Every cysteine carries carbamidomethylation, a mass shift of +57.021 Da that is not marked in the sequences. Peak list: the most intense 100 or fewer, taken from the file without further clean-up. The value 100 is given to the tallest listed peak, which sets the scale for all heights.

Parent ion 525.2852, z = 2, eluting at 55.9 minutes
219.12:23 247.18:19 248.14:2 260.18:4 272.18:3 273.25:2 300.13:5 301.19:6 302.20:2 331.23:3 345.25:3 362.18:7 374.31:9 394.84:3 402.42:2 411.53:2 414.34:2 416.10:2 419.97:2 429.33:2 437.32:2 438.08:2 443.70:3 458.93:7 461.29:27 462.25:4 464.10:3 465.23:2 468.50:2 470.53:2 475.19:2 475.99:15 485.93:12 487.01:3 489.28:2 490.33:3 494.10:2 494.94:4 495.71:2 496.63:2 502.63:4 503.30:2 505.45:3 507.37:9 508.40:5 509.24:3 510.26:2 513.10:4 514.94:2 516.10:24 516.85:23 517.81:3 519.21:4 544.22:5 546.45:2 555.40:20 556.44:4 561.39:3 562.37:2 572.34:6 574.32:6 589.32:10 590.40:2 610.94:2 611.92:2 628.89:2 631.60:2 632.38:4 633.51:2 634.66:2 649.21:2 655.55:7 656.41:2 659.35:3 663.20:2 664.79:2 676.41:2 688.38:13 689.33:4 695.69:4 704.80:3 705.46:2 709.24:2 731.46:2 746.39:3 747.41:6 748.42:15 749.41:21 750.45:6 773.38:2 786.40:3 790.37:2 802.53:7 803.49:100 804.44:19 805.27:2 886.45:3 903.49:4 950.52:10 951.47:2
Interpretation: VFDNLSNLK
Match confidence: 99%
Runners-up: nothing close
Explained intensity: 52%
Backbone bonds with an ion: 8 of 8
Protein: Leucine-rich repeat transmembrane protein FLRT2 (FLRT2, O43155)
Position in protein: 295-303
Termini: one end was not made by the enzyme
Residues the ladder does not order: none
Peak annotations: 803.49 is y7, 461.29 is y4, 516.10 is prec-H2O^2, 219.12 is a2, 804.44 is y7 M+1, 247.18 is b2, 475.99 is y8^2, 688.38 is y6, 589.32 is b5, 950.52 is y8, 374.31 is y3, 362.18 is b3, 574.32 is y5, 572.34 is b5-NH3, 462.25 is y4 M+1, 260.18 is y2, 689.33 is y6 M+1, 903.49 is b8, 786.40 is y7-NH3, 659.35 is b6-NH3, 886.45 is b8-NH3, 790.37 is b7, 951.47 is y8 M+1, 590.40 is b5 M+1, 676.41 is b6

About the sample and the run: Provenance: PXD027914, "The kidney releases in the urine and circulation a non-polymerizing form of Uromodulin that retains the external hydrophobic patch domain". This one is from Homo sapiens. Cleavage enzyme: trypsin. The peptide ions were fragmented by CID. Fragments were measured at unit resolution, so match them within 0.5 m/z.